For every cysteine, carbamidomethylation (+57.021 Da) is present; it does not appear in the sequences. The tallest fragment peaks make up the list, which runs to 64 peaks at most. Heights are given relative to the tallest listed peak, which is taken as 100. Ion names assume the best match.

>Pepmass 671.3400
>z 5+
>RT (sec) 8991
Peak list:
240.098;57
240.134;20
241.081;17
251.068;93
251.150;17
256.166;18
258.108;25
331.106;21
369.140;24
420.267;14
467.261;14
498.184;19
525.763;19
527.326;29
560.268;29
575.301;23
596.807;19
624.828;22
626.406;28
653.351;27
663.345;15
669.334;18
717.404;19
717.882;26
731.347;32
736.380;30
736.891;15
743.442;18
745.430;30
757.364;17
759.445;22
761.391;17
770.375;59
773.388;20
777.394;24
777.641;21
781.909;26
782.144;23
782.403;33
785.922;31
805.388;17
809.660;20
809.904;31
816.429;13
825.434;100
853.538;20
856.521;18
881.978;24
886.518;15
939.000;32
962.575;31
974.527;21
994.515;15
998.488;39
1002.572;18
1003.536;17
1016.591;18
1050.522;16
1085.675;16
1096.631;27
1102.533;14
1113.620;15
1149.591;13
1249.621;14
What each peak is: 596.81 [y_9(2+)], 653.35 [y_10(2+) +L], 717.40 [y_11(2+) +K], 781.91 [y_12(2+) +E], 825.43 [y_13(2+) +S], 881.98 [y_14(2+) +L], 939.00 [y_15(2+) +N], 1003.54 [y_16(2+) +Q[Deamidated]], 761.39 [y_18(3+) +FE], 1249.62 [y_20(2+) +SE], 816.43 [y_13-18(2+)], 994.52 [y_16-18(2+)]
Proposed sequence: VQEQELKSEFEQ[Deamidated]NLSEKLSEQELQFRR
How sure: 50%
Other possibilities: VQ[Deamidated]EQELKSEFEQNLSEKLSEQELQFRR (20%); VQEQ[Deamidated]ELKSEFEQNLSEKLSEQELQFRR (10%); VQEQELKSEFEQN[Deamidated]LSEKLSEQELQFRR (5%); none of these (15%)
Too few site-determining ions to place the modification firmly.
Protein's organism: Homo sapiens

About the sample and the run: This one is from Homo sapiens. Sample conditions: material: colon mucosa biopsy (sigmoid); clinical group: ulcerative colitis (non-inflamed tissue); method: nanoLC C18, Q Exactive Plus, positive DDA, label-free. Proteolytic enzyme: trypsin. Peptide fragmentation: HCD.